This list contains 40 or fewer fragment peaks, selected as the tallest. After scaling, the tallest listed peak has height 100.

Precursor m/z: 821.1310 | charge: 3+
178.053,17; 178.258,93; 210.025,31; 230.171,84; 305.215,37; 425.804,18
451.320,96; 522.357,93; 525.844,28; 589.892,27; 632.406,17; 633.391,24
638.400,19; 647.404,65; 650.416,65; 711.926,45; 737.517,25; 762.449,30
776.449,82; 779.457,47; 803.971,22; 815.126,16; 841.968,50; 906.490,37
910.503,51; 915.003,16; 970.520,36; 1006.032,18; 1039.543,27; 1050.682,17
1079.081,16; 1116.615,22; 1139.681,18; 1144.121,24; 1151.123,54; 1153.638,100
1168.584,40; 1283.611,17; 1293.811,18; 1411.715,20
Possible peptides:
1) [TMTpro]-KLAEK[TMTpro]DEEMEQAK[TMTpro] | 0.85
2) K[TMTpro]LAEK[TMTpro]DEEMEQAK[TMTpro] | 0.15
These differ only in where the modification sits.
Modified residues: a TMTpro tag on the N-terminus, a TMTpro tag on K5 and a TMTpro tag on K13
Calculated mass: 2460.3716 Da
Share of listed intensity explained: 59%
Observed mass: 2460.371 Da
Order taken from the database: K1-K5
Assigned peaks (top candidate):
  451.320 y1
  522.357 y2
  776.449 b8^2+
  650.416 y3
  647.404 b6^2+
  910.503 y5
  841.968 b9^2+
  779.457 y4
  711.926 b7^2+
  1168.584 y7
  305.215 whole tag
  906.490 b10^2+
  970.520 b11^2+
  1039.543 y6
  589.892 b5^2+
  633.391 y3-NH3
  638.400 b6-H2O^2+
  1293.811 b6
  1006.032 b12^2+
  632.406 y3-H2O
  1283.611 y8
  815.126 parent-H2O^3+

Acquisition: The sample derives from Mus musculus. The sample: material: heart. Proteolysis: trypsin. Peptides were fragmented with HCD and the spectra were recorded on Orbitrap Fusion Lumos.